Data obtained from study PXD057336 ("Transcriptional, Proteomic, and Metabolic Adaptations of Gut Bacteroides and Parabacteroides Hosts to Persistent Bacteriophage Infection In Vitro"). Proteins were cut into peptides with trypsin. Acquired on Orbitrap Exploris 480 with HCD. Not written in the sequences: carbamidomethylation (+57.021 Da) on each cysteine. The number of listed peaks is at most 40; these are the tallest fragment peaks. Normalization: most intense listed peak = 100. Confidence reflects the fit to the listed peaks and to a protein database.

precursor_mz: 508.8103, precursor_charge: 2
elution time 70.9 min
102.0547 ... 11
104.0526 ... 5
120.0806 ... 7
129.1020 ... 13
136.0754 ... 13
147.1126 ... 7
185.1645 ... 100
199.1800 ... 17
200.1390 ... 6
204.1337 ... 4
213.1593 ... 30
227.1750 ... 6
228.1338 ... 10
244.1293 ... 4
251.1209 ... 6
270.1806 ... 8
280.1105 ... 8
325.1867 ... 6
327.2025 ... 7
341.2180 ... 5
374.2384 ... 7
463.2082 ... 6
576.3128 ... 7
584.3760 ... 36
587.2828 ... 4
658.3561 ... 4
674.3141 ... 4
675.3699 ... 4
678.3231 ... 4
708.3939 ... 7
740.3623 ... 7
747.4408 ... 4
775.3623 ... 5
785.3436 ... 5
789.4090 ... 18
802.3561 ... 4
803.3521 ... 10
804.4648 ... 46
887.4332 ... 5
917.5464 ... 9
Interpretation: VLGYPINLK [very strong]
Calculated mass: 1015.6066 Da; Intensity explained: 64%; Bonds covered: 6 of 8; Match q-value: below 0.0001; From protein: Capsule polysaccharide biosynthesis protein (EAJ06_12405, A0A4Q5HCN4); Location: 478-486; Species: Bacteroides intestinalis; Precursor neutral mass: 1015.606 Da; Order taken from the database: P5-I6, N7-L8
Marked peaks: 129.10: y1-H2O, 136.08: Imm-Y, 147.11: y1, 185.16: a2, 200.14: internal-IN-CO, 213.16: b2, 228.13: internal-IN, 270.18: b3, 325.19: internal-PIN, 341.22: internal-INL, 374.24: y3, 584.38: y5, 747.44: y6, 804.46: y7, 917.55: y8